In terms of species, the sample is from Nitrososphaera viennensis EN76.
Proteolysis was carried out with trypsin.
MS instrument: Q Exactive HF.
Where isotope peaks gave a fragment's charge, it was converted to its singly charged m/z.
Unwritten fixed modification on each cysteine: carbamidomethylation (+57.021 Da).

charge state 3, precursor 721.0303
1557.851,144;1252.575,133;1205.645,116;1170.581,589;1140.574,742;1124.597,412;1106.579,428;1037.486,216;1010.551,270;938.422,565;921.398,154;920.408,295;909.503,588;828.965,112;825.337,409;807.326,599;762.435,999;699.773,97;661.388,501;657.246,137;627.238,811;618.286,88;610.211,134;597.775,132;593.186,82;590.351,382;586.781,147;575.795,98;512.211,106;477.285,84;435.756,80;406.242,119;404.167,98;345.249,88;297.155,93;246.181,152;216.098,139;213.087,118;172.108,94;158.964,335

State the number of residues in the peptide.
Its length is 21 residues.

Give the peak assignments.
246.181 is y2; 345.249 is y3; 590.351 is y6; 661.388 is y7; 762.435 is y8; 909.503 is y9; 1010.551 is y10; 1124.597 is y11; 213.087 is b2; 512.211 is b5; 627.238 is b6; 825.337 is b8; 938.422 is b9; 1037.486 is b10; 1252.575 is b12; 1106.579 is y11-H2O; 1205.645 is y12-H2O; 610.211 is b6-NH3; 807.326 is b8-H2O; 920.408 is b9-H2O; 921.398 is b9-NH3; 216.098 is int. NT

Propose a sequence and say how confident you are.
PDANNDPTLVNTFTASSAVVK
P(correct): 99%

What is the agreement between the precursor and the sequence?
The theoretical value, m/z 721.0306, yields a relative error of -0.4 ppm.